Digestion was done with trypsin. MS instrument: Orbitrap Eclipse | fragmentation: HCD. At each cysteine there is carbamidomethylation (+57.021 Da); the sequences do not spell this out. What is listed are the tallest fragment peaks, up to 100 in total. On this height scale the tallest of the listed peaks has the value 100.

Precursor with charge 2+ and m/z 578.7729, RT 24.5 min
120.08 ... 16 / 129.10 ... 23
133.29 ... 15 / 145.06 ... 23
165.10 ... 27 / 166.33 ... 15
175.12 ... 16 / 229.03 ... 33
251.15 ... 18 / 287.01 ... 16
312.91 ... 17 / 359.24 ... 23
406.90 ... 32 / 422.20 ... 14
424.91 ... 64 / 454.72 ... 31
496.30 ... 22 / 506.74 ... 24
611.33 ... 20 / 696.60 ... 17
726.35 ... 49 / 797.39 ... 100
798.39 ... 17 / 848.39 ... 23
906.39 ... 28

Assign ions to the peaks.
{"b2": 145.06, "y1": 175.12, "HI internal": 251.15, "y3": 359.24, "y8-NH3^2+": 454.72, "y4": 496.30, "y9^2+": 506.74, "y5": 611.33, "y6": 726.35, "y7": 797.39}

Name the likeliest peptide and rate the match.
SGSQADDHIAR (90%)

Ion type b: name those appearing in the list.
b2.